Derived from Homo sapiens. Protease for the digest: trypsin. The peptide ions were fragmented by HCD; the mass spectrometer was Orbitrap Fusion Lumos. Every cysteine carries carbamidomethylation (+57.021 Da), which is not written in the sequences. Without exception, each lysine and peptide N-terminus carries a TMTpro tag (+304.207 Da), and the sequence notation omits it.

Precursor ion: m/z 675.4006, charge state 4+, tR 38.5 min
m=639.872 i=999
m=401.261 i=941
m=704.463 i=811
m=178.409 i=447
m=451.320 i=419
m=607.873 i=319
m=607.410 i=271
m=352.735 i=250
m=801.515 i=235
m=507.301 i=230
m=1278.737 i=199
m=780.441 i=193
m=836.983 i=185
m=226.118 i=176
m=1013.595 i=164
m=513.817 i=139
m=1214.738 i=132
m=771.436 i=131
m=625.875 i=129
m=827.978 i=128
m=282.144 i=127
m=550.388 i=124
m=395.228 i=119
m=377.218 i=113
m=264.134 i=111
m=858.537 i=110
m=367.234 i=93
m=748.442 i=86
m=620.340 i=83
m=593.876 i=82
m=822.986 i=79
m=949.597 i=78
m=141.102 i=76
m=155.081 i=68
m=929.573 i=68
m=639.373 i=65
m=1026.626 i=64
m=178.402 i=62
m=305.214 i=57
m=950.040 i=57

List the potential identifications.
M[+15.9949]EKPPAPPSLPAGPPGVK [99%]

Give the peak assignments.
int. GP = 155.08, int. PAG = 226.12, int. PPS-H2O = 264.13, int. PPS = 282.14, cleaved tag = 305.21, y4++ = 352.74, int. PPSL = 395.23, y5++ = 401.26, y1 = 451.32, b3++ = 507.30, y8++ = 513.82, y2 = 550.39, y3 = 607.41, b6++ = 639.87, y4 = 704.46, b9-H2O++ = 771.44, b9++ = 780.44, y5 = 801.52, b10-H2O++ = 827.98, b10++ = 836.98, y6 = 858.54, y7 = 929.57, b3-CH4SO = 949.60, b3 = 1013.60, y8 = 1026.63, b6-CH4SO = 1214.74, b6 = 1278.74

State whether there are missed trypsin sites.
None.